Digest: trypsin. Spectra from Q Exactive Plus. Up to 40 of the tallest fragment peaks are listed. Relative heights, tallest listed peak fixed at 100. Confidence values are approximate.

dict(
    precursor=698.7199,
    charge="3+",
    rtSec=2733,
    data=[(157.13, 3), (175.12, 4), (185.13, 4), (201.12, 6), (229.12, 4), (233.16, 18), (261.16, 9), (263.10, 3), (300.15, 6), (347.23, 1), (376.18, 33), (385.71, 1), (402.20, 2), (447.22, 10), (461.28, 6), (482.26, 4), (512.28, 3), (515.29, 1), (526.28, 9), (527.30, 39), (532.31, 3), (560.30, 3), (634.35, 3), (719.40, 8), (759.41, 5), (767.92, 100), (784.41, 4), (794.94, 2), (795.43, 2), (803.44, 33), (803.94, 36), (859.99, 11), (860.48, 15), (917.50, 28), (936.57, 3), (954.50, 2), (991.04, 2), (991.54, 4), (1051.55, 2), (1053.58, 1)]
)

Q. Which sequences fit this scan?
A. LFDIAPGLVDIRPQANAQR
Chance of being right: 99%
Runners-up: none in contention

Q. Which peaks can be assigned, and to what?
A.
175.12: y1
784.41: y7
527.30: y9 2+
634.35: y11 2+
719.40: y13 2+
767.92: y14 2+
803.44: y15 2+
859.99: y16 2+
917.50: y17 2+
991.04: y18 2+
261.16: b2
376.18: b3
560.30: b5
803.94: b15 2+
794.94: b15-H2O 2+
795.43: b15-NH3 2+
233.16: a2
532.31: a5
157.13: internal IA-CO
185.13: internal IA
201.12: internal DI-CO
229.12: internal DI
263.10: internal FD
300.15: internal DIA
447.22: internal FDIA
482.26: internal PGLVD
860.48: y16 2+ M+1
991.54: y18 2+ M+1

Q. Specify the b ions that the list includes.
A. b2, b3, b5 and b15.